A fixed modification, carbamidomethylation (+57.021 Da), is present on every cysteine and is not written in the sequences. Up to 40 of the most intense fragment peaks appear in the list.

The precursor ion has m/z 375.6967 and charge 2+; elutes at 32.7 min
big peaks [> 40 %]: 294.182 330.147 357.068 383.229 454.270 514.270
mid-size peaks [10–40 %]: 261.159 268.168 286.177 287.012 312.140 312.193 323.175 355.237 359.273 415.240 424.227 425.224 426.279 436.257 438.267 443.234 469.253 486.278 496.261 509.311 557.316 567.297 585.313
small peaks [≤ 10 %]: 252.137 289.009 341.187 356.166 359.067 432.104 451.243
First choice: MPTIAAF (85%)
Intensity explained: 57%
Cleavages seen: 4 of 6
Source protein: Citrate synthase (gltA, Q1D6L0)
Species: Myxococcus xanthus
Precursor neutral mass: 749.379 Da
Peptide ends: one end was not made by the enzyme
Order not fixed by the main ion series: M1-T3
Fragment assignments:
383.229,int(PTIA)
514.270,b5
330.147,b3
294.182,int(PTI-H2O)
312.140,b3-H2O
443.234,b4
425.224,b4-H2O
312.193,int(PTI)
486.278,a5
415.240,a4
496.261,b5-H2O
268.168,int(TIA-H2O)
585.313,b6
567.297,b6-H2O
557.316,a6
286.177,int(TIA)

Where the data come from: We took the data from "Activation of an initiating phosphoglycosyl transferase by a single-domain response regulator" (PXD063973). The sample comes from Myxococcus xanthus DK 1622. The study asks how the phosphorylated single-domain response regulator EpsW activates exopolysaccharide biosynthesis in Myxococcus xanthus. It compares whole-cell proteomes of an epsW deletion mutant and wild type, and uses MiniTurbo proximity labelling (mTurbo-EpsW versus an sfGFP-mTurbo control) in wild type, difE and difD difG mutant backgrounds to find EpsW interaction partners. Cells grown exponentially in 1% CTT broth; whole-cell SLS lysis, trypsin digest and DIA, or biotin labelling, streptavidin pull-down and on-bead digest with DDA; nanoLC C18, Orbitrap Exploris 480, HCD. Conditions of this sample: strain: DK1622 background; material: cells. The proteins had been digested by trypsin. Setup: Orbitrap Exploris 480, HCD.